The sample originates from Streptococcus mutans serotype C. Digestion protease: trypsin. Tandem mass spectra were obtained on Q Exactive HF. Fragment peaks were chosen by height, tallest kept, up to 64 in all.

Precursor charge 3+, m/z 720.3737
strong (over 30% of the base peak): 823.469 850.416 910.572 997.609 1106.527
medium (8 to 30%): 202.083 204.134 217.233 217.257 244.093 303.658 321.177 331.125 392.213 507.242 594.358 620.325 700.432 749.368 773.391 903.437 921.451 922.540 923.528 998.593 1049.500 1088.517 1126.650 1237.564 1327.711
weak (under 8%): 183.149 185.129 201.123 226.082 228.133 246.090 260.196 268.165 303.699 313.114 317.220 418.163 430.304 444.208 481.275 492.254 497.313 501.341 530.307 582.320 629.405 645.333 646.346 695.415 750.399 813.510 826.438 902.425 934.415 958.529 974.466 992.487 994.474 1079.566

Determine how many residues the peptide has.
Length: 23 residues.

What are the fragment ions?
185.129 (internal-AL), 228.133 (internal-AGV), 246.090 (internal-MGG), 268.165 (internal-PVA), 321.177 (y3), 392.213 (y4), 507.242 (y5), 582.320 (b6), 620.325 (y6), 646.346 (b15-H2O(2+)), 695.415 (b7), 749.368 (y7), 823.469 (b9), 850.416 (y8), 903.437 (y9-H2O), 921.451 (y9), 922.540 (b10), 974.466 (y10-H2O), 992.487 (y10), 1049.500 (y11), 1088.517 (y12-H2O), 1106.527 (y12), 1237.564 (y13)

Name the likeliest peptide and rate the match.
ADKPVALAGVMGGAATEIDASSK
Certainty: 0.99